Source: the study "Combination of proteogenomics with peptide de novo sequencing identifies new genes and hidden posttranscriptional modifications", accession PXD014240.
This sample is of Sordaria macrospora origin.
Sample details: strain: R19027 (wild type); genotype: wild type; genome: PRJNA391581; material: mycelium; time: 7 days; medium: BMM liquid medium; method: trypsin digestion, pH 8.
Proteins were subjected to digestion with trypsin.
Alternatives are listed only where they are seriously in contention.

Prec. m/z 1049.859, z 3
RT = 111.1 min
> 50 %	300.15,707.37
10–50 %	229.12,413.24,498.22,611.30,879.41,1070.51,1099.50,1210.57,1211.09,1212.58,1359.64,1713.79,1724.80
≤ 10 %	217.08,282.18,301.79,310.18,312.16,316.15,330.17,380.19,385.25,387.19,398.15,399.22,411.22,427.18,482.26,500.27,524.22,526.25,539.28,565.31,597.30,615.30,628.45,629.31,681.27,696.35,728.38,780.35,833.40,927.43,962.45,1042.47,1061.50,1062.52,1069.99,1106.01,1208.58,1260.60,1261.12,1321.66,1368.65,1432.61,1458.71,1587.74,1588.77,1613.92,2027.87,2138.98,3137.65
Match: DLALSEVPLAPWMHEVFLGYGDPAGATYK
Match probability: 0.99
Formula: C147H215N33O42S
Theoretical neutral mass: 3146.5423 Da
Share of listed intensity explained: 67%
Backbone bonds with an ion: 20 of 28
Organism: Sordaria macrospora
Neutral mass: 3146.555 Da
Residues whose order the peaks leave open: D1-L2, P8-A10, P11-M13, G21-D22, P23-A24, Y28-K29
Interpreted peaks: 229.12 [b(2)] | 282.18 [internal PLA] | 300.15 [b(3)] | 310.18 [y(2)] | 398.15 [internal MHE] | 411.22 [y(3)] | 413.24 [b(4)] | 482.26 [y(4)] | 500.27 [b(5)] | 539.28 [y(5)] | 565.31 [internal PLAPW] | 611.30 [b(6)-H2O] | 629.31 [b(6)] | 696.35 [internal PLAPWM] | 707.37 [y(7)] | 728.38 [b(7)] | 879.41 [y(9)] | 1042.47 [y(10)] | 1061.50 [y(19)-NH3++] | 1069.99 [y(19)++] | 1099.50 [y(11)] | 1210.57 [y(22)++] | 1212.58 [y(12)] | 1260.60 [b(23)-H2O++] | 1359.64 [y(13)] | 1458.71 [y(14)] | 1587.74 [y(15)] | 1724.80 [y(16)] | 2138.98 [y(19)]